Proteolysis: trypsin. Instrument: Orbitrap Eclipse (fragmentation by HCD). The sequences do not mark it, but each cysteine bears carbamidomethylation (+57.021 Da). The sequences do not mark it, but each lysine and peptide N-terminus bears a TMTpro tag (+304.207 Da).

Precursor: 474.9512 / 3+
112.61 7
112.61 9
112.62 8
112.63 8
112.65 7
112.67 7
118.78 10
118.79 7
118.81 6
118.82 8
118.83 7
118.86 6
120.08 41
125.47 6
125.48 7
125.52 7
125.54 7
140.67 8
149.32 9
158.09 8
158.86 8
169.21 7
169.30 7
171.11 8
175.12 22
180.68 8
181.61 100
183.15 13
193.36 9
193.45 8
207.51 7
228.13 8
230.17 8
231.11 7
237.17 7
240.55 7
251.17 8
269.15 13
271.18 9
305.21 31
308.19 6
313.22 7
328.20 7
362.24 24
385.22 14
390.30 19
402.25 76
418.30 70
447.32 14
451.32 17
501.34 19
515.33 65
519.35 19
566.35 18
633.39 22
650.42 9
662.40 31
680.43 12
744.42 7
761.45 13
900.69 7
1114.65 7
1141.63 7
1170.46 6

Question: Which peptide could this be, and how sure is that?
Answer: LTNQFLGGLR
P(correct): 99%

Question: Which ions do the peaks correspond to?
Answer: 402.25: y4; 418.30: b1; 515.33: y5; 120.08: F immonium; 305.21: tag ion; 662.40: y6; 175.12: y1; 633.39: b3; 501.34: b2-H2O; 390.30: a1; 519.35: b2; 385.22: y4-NH3; 761.45: b4; 271.18: y2-NH3; 228.13: int LGG; 158.09: y1-NH3; 171.11: int LG; 744.42: b4-NH3; 328.20: y3-NH3

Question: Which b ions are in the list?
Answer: b1, b2, b3 and b4.

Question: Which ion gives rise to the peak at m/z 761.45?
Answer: m/z 761.45 = b4; the first 4 residues (LTNQ), charge 1+.